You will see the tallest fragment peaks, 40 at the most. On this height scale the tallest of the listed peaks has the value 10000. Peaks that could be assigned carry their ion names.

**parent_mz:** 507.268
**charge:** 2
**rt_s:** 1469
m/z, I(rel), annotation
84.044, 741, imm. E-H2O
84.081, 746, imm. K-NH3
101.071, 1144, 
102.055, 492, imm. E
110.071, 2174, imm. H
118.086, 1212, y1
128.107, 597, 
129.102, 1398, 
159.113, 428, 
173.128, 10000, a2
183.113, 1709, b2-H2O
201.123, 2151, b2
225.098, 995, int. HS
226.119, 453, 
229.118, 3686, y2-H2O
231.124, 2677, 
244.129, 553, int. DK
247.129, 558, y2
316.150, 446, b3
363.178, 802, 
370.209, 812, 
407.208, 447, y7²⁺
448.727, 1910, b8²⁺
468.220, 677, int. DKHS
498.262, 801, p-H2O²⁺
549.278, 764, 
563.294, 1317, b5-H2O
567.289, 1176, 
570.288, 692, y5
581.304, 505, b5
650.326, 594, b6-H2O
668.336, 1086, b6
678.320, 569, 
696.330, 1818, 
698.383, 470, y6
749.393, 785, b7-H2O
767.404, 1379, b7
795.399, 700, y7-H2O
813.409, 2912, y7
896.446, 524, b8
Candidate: TVDKHSVEV
Probability: 0.99
Bonds covered: 7 of 8 | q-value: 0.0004

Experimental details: Organism of origin: Homo sapiens. Recorded for this sample: run type: fraction series; strain: SK-N-MC expressing HLA-A*02:01; material: cells; health: Ewing sarcoma; treatment: interferon gamma; dose: 100 IU/mL; time: 24 h; extract: HLA class I peptides (bb7.2 immunoprecipitation); fraction: 10. Enzyme field: none; sample not digested. Acquisition details: instrument Orbitrap Fusion, fragmentation HCD.